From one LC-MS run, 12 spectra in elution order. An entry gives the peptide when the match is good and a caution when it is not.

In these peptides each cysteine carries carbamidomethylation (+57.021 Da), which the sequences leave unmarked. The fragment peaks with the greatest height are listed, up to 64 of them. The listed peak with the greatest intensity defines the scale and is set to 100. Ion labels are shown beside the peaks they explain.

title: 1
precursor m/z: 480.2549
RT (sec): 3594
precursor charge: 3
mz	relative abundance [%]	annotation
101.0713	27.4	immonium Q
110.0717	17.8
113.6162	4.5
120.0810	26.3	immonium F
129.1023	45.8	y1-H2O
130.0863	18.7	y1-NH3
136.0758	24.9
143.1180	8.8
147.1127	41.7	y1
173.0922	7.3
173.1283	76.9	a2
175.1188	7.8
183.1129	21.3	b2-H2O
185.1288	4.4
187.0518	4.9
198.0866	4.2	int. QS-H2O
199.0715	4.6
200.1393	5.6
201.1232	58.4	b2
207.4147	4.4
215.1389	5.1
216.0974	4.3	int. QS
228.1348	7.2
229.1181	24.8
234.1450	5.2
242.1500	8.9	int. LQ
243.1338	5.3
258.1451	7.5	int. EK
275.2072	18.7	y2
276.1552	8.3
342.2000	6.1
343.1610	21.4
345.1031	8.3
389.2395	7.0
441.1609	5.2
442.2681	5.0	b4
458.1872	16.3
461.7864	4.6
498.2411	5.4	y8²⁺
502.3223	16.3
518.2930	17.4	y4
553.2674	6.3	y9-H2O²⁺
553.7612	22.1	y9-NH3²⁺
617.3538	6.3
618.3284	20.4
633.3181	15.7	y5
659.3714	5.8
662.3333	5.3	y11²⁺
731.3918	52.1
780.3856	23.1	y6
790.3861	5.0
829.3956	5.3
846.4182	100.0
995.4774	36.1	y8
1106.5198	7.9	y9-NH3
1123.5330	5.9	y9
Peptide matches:
1) ISLQSQFDNEKK with an M+2 precursor	0.99
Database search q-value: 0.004

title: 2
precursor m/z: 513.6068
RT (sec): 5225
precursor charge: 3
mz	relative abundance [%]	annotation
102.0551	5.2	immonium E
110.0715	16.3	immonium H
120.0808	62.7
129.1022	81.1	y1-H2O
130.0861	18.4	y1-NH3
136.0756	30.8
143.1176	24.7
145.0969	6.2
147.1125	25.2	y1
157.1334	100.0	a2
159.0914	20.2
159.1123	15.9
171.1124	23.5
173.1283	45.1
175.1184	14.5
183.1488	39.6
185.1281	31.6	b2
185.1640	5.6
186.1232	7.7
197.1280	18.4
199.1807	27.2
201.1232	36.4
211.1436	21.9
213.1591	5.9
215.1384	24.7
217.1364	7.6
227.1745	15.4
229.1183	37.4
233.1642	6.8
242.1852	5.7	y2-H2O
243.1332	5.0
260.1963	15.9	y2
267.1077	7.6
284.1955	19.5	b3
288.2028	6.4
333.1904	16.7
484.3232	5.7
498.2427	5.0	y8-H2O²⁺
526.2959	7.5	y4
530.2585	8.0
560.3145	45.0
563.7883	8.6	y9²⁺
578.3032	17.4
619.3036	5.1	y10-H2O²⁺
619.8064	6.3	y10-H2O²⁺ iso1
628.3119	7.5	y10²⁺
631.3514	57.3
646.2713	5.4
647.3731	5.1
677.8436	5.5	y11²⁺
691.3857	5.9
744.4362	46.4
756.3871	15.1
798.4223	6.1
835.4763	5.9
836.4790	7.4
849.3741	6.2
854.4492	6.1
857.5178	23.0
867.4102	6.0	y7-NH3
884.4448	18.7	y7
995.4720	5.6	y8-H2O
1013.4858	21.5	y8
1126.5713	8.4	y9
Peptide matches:
1) ALVELENTE[Methyl]HELK	0.40
2) ALVELE[Methyl]NTEHELK	0.10
Same sequence; the site is what is uncertain.

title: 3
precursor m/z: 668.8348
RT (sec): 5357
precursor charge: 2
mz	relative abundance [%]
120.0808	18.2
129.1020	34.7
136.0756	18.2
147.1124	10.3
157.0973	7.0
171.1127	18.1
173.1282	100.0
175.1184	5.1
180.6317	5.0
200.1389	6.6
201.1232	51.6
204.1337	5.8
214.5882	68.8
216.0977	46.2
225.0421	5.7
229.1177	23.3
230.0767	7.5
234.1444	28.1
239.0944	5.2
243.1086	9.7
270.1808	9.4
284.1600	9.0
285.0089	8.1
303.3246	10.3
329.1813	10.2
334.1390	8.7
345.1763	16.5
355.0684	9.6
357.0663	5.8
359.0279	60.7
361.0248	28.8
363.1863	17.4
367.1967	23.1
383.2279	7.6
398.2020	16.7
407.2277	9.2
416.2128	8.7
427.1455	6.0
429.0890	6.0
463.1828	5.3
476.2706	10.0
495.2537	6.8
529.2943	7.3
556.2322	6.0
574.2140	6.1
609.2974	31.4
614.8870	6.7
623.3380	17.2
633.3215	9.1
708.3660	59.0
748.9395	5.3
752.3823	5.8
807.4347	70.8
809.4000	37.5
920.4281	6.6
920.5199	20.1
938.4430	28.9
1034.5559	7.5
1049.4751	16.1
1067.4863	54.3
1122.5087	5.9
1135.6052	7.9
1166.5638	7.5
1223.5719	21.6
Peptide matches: no peptide assigned

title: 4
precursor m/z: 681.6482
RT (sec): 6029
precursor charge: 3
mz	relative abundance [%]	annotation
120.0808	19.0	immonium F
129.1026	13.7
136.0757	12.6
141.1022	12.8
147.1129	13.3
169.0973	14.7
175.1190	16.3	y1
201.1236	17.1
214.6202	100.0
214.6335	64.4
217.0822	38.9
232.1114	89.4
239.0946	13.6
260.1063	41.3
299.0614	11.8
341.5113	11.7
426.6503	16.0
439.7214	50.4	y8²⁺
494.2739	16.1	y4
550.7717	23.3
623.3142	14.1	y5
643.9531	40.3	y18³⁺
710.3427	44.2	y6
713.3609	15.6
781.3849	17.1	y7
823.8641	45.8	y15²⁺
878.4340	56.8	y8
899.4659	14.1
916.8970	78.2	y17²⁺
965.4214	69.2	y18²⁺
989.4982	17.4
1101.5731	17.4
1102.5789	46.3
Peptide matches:
1) IPGETNTDDLSPASEAFTR with a sodium ion in place of a proton (+21.982 Da) (unlocalised)	0.90

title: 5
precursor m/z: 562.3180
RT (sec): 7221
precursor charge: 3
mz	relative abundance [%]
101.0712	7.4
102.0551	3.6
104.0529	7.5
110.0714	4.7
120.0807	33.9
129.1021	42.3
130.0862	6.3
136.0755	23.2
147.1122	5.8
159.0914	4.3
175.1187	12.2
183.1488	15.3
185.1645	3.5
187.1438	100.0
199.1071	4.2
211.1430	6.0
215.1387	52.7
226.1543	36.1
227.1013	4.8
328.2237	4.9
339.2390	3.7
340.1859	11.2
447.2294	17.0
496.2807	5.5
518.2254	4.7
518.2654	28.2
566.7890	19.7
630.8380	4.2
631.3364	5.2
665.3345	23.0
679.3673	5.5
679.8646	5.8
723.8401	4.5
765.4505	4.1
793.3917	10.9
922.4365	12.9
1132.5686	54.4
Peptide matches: unidentified

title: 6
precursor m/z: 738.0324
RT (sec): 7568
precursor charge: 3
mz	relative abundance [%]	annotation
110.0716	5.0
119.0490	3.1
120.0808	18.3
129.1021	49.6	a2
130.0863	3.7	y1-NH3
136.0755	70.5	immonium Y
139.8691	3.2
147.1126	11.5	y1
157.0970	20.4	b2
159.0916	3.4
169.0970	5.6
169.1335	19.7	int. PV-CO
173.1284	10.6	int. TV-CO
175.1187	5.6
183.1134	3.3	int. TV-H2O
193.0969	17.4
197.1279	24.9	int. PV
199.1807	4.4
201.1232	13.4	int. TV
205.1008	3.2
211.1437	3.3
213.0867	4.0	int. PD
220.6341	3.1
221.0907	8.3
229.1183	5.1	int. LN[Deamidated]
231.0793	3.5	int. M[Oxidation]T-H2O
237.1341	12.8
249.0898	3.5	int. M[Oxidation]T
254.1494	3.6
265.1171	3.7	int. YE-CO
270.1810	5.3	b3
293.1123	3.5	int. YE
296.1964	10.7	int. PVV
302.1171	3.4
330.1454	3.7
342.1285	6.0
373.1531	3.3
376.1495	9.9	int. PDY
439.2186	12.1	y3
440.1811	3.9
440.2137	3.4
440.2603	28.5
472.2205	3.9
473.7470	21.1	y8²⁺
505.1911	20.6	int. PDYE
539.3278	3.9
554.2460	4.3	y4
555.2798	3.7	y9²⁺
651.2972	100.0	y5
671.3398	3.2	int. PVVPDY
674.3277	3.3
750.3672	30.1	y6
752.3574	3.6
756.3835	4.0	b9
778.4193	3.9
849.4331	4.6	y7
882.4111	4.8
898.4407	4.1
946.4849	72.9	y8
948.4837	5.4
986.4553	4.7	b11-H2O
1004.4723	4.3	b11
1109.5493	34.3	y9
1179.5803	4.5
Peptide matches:
1) GVLN[Deamidated]GTAAAM[Oxidation]TVYPVVPDYEK	0.90

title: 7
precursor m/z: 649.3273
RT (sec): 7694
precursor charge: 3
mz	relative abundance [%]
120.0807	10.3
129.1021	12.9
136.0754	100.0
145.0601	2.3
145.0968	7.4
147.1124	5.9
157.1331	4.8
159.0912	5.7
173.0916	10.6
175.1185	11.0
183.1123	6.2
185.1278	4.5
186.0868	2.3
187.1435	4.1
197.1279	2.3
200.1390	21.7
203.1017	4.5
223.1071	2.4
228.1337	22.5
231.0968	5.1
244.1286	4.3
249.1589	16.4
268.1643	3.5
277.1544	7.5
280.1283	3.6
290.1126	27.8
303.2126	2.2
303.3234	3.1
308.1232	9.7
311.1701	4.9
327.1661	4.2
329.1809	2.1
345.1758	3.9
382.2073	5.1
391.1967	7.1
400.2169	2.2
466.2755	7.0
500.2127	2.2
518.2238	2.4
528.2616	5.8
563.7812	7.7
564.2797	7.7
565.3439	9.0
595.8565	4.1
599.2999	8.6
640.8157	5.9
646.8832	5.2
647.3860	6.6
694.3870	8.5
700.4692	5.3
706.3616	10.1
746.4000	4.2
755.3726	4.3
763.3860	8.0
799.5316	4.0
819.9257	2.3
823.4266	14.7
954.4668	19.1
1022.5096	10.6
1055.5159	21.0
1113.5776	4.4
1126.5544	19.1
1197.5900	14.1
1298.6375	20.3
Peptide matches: no reliable match

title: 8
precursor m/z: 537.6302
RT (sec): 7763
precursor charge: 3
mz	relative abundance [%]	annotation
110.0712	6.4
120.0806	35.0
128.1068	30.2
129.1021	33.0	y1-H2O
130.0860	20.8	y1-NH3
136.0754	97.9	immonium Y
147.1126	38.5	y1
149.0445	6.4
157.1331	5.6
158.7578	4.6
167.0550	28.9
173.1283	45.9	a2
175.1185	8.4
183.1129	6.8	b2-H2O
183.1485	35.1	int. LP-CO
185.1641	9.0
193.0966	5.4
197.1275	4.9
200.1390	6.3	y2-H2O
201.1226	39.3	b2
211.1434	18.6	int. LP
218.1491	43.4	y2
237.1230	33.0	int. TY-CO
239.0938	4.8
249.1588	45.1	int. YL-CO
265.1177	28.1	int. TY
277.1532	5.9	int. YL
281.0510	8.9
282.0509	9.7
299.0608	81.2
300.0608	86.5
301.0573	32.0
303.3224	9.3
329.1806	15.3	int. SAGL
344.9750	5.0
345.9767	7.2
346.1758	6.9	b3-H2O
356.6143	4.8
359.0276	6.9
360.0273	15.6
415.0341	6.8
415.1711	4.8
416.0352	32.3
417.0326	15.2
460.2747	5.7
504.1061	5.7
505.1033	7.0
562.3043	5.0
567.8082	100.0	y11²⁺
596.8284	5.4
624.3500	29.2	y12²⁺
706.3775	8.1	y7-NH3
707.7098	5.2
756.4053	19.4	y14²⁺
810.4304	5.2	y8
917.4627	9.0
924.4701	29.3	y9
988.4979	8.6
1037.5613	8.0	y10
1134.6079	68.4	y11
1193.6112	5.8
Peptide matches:
1) VTYLPINSAGLIEAK and a sodium ion in place of a proton (+21.982 Da), position not fixed by the fragments	0.90

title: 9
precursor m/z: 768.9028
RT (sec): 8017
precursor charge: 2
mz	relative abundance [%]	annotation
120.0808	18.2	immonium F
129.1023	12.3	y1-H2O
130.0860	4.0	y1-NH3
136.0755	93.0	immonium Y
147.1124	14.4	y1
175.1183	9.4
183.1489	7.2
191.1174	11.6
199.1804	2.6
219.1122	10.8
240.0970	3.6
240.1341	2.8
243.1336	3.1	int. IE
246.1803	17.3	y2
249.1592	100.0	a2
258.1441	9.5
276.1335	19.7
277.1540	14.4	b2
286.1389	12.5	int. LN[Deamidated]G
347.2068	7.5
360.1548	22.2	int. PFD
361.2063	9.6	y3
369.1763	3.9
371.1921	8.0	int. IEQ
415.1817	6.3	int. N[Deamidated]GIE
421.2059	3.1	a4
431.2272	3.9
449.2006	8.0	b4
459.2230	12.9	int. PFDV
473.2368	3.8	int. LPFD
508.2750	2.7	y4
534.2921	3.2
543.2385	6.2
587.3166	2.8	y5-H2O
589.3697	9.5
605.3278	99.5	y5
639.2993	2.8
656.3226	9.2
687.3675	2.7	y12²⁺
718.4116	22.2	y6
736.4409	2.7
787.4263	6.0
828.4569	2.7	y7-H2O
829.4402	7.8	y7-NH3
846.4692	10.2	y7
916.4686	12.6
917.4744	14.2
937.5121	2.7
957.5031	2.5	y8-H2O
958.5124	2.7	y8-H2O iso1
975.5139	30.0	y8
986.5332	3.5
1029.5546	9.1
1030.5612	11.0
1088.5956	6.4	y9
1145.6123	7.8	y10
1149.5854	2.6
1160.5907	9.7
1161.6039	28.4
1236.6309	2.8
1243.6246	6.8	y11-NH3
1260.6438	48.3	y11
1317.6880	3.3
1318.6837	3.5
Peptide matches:
1) YLN[Deamidated]GIEQLPFDVK	0.99
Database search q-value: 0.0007

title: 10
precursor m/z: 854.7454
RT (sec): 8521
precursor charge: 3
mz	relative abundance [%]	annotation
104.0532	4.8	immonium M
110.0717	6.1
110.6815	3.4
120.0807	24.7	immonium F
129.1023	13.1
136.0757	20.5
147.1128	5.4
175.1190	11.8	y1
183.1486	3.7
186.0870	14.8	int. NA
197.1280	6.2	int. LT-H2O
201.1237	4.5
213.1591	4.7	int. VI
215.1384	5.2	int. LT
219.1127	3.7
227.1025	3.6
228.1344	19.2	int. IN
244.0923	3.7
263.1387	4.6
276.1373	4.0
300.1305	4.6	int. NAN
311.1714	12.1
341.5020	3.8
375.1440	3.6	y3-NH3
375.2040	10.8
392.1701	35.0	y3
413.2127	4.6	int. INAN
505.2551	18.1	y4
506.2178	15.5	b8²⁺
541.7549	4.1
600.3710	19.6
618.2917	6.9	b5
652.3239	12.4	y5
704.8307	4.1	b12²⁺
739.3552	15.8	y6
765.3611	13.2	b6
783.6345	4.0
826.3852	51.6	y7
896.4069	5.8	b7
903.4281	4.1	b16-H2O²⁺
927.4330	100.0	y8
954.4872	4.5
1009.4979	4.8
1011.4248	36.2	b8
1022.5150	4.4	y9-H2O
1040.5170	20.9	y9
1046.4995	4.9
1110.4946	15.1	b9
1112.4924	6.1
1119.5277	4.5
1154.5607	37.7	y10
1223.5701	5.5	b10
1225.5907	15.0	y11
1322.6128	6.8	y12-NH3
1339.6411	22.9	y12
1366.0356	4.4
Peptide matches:
1) MKSE[Methyl]QFMDVINANLTSSFIGCR	0.55
2) MK[Methyl]SEQFMDVINANLTSSFIGCR	0.30
Same sequence; the site is what is uncertain.

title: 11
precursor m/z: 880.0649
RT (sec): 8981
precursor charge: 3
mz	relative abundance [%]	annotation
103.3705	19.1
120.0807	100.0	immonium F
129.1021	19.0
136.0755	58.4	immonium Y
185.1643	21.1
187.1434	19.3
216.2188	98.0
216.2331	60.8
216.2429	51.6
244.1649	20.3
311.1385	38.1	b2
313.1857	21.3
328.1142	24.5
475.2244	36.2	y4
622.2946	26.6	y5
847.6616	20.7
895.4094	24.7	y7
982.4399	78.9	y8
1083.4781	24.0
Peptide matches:
1) YFVTPQESGELCLMSCIFGENR with an M+1 precursor	0.50
2) YFVTPEESGELCLMSCIFGENR	0.10
The fragments do not clearly separate these candidates.

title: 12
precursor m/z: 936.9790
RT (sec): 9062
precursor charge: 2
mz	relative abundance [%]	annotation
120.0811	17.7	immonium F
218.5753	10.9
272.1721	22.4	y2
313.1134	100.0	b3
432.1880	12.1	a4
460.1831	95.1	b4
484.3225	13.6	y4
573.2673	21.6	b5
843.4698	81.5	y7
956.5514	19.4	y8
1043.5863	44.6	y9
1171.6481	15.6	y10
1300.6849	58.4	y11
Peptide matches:
1) [Delta:H(2)C(2)]-DGNFIEQSLPFDVIPR	0.90
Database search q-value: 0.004

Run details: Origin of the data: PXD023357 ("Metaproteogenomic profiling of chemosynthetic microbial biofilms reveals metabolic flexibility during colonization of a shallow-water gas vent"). Enzymatic digestion was performed using trypsin.